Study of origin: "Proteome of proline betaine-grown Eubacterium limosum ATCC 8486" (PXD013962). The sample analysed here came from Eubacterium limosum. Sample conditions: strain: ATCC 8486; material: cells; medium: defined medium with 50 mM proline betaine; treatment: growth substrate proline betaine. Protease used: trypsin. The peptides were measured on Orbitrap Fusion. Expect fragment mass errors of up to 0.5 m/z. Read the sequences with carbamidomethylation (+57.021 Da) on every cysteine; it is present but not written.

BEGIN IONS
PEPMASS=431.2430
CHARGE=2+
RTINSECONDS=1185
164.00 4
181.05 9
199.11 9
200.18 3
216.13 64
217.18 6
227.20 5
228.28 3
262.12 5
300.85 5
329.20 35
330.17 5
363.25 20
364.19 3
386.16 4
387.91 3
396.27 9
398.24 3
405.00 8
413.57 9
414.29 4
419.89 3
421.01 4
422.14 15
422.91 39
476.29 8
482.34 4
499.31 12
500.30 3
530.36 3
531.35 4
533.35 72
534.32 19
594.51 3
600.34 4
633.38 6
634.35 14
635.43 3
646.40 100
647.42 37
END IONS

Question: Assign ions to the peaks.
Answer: 262.12 -> y2, 363.25 -> y3, 476.29 -> y4, 533.35 -> y5, 646.40 -> y6, 216.13 -> b2, 329.20 -> b3, 386.16 -> b4, 499.31 -> b5, 600.34 -> b6, 199.11 -> b2-17, 482.34 -> b5-17, 422.14 -> parent-18(2+), 364.19 -> y3 M+1, 500.30 -> b5 M+1, 534.32 -> y5 M+1, 647.42 -> y6 M+1

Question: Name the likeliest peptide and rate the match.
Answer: SQLGLTSR - 0.99